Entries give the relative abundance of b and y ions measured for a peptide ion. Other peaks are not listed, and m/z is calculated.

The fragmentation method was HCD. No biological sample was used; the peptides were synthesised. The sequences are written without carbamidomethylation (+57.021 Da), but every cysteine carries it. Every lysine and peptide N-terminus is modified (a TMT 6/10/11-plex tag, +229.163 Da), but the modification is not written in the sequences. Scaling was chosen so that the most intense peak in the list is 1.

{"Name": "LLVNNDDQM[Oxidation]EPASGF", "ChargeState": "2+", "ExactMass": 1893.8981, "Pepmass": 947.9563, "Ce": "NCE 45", "msms": [[166.086, 0.240, "y1"], [223.108, 0.150, "y2"], [310.140, 0.050, "y3"], [343.254, 0.830, "b1"], [381.177, 0.020, "y4"], [456.338, 1.000, "b2"], [478.230, 0.050, "y5"], [555.407, 0.500, "b3"], [669.450, 0.240, "b4"], [783.493, 0.070, "b5"], [898.520, 0.130, "b6"], [1013.547, 0.210, "b7"], [1141.605, 0.050, "b8"]]}

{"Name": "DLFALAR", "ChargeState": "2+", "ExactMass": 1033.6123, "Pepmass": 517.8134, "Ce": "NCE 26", "msms": [[175.119, 1.000, "y1"], [246.156, 0.030, "y2"], [345.197, 0.440, "b1"], [430.277, 0.100, "y4"], [458.281, 0.150, "b2"], [577.346, 0.160, "y5"], [605.350, 0.220, "b3"], [676.387, 0.720, "b4"], [690.430, 0.470, "y6"], [789.471, 0.730, "b5"], [860.508, 0.690, "b6"]]}

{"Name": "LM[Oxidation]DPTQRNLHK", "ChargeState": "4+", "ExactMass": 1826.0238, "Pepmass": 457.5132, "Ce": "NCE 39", "msms": [[257.171, 0.328, "y2 2+"], [313.713, 0.030, "y3 2+"], [342.212, 0.045, "y6 3+"], [343.254, 0.433, "b1"], [375.895, 0.045, "y7 3+"], [376.276, 1.000, "y1"], [408.245, 0.821, "y8 3+"], [448.785, 0.104, "y5 2+"], [490.290, 0.119, "b2"], [512.814, 0.507, "y6 2+"], [513.335, 0.492, "y2"], [544.292, 0.060, "b7 2+"], [563.338, 0.985, "y7 2+"], [601.313, 0.149, "b8 2+"], [605.317, 0.418, "b3"], [611.865, 0.492, "y8 2+"], [657.856, 0.030, "b9 2+"], [669.378, 0.030, "y9 2+"], [740.462, 0.030, "y4"]]}

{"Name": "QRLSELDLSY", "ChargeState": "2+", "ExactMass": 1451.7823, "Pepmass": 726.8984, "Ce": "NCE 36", "msms": [[182.081, 0.090, "y1"], [269.113, 0.090, "y2"], [422.248, 0.090, "b5 2+"], [478.790, 0.040, "b6 2+"], [514.330, 0.010, "b2"], [536.303, 1.000, "b7 2+"], [592.845, 0.120, "b8 2+"], [636.361, 0.090, "b9 2+"], [843.489, 0.060, "b5"], [956.573, 0.010, "b6"], [1071.600, 0.300, "b7"], [1095.568, 0.010, "y9"], [1184.684, 0.030, "b8"], [1271.716, 0.010, "b9"]]}

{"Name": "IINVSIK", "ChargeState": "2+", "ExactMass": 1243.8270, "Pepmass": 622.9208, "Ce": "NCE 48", "msms": [[343.254, 1.000, "b1"], [376.276, 0.580, "y1"], [456.338, 0.370, "b2"], [489.360, 0.190, "y2"], [570.381, 0.550, "b3"], [576.392, 0.320, "y3"], [669.450, 0.140, "b4"], [675.460, 0.100, "y4"], [756.482, 0.120, "b5"], [789.503, 0.080, "y5"], [869.566, 0.020, "b6"], [902.587, 0.070, "y6"]]}

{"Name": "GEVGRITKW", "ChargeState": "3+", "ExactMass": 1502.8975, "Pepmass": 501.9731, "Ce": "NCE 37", "msms": [[205.097, 0.111, "y1"], [364.716, 0.667, "b5 2+"], [416.234, 0.889, "b2"], [515.303, 0.667, "b3"], [544.843, 0.778, "y7 2+"], [562.355, 0.667, "y2"], [572.324, 0.556, "b4"], [609.364, 0.111, "y8 2+"], [663.403, 1.000, "y3"], [776.487, 0.444, "y4"]]}

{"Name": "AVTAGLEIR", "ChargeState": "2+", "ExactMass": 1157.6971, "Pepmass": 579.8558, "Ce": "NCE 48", "msms": [[175.119, 1.000, "y1"], [288.203, 0.970, "y2"], [301.207, 0.700, "b1"], [400.276, 0.390, "b2"], [417.246, 0.040, "y3"], [501.323, 0.290, "b3"], [530.330, 0.020, "y4"], [572.361, 0.260, "b4"], [587.351, 0.050, "y5"], [629.382, 0.800, "b5"], [658.388, 0.060, "y6"], [742.466, 0.150, "b6"], [759.436, 0.070, "y7"], [858.504, 0.050, "y8"], [871.509, 0.060, "b7"]]}

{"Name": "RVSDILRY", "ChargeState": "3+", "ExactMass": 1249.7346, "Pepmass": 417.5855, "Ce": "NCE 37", "msms": [[182.081, 0.060, "y1"], [193.639, 0.150, "b1 2+"], [286.690, 0.040, "b3 2+"], [338.182, 0.080, "y2"], [344.203, 1.000, "b4 2+"], [386.271, 0.020, "b1"], [400.745, 0.170, "b5 2+"], [451.266, 0.280, "y3"], [457.287, 0.120, "b6 2+"], [564.350, 0.280, "y4"], [679.377, 0.120, "y5"], [687.399, 0.170, "b4"], [766.409, 0.090, "y6"], [800.483, 0.080, "b5"], [865.478, 0.060, "y7"], [913.567, 0.030, "b6"]]}

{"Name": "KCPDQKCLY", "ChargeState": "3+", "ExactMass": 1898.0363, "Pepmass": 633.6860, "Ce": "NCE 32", "msms": [[182.081, 0.010, "y1"], [294.218, 0.080, "b1 2+"], [295.165, 0.010, "y2"], [374.233, 0.170, "b2 2+"], [422.759, 0.010, "b3 2+"], [455.196, 0.020, "y3"], [480.273, 1.000, "b4 2+"], [544.302, 0.070, "b5 2+"], [576.800, 0.030, "y7 2+"], [587.428, 0.030, "b1"], [722.931, 0.050, "b6 2+"], [812.454, 0.060, "y4"], [940.512, 0.320, "y5"], [959.538, 0.050, "b4"], [1055.539, 0.020, "y6"], [1152.592, 0.080, "y7"], [1312.623, 0.040, "y8"]]}

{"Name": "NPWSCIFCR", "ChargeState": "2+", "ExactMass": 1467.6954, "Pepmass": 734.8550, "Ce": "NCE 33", "msms": [[175.119, 0.220, "y1"], [335.150, 0.050, "y2"], [344.213, 1.000, "b1"], [441.266, 0.140, "b2"], [482.218, 0.050, "y3"], [563.252, 0.050, "y8 2+"], [595.302, 0.030, "y4"], [627.345, 0.080, "b3"], [714.377, 0.080, "b4"], [755.333, 0.060, "y5"], [842.365, 0.110, "y6"], [874.408, 0.140, "b5"], [987.492, 0.140, "b6"], [1028.444, 0.060, "y7"], [1125.497, 0.550, "y8"], [1134.560, 0.050, "b7"], [1294.591, 0.030, "b8"]]}

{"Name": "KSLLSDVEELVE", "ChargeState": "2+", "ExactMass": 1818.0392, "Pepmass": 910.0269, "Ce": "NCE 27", "msms": [[247.129, 0.030, "y2"], [551.847, 0.100, "b6 2+"], [601.381, 0.050, "b7 2+"], [665.903, 0.080, "b8 2+"], [730.424, 0.550, "b9 2+"], [786.966, 1.000, "b10 2+"], [836.500, 0.700, "b11 2+"], [1102.687, 0.020, "b6"], [1201.756, 0.010, "b7"], [1330.798, 0.020, "b8"], [1459.841, 0.020, "b9"]]}

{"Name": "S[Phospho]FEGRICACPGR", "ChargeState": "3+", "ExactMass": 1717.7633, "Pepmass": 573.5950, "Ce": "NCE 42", "msms": [[165.100, 0.030, "y3 2+"], [175.119, 1.000, "y1"], [232.140, 0.040, "y2"], [245.116, 0.030, "y4 2+"], [329.193, 0.570, "y3"], [397.169, 0.120, "b1"], [443.705, 0.030, "b5 2+"], [489.224, 0.320, "y4"], [523.753, 0.880, "y9 2+"], [560.261, 0.500, "y5"], [580.262, 0.080, "b7 2+"], [588.274, 0.170, "y10 2+"], [615.781, 0.060, "b8 2+"], [661.808, 0.120, "y11 2+"], [673.280, 0.070, "b3"], [720.292, 0.730, "y6"], [833.376, 0.350, "y7"]]}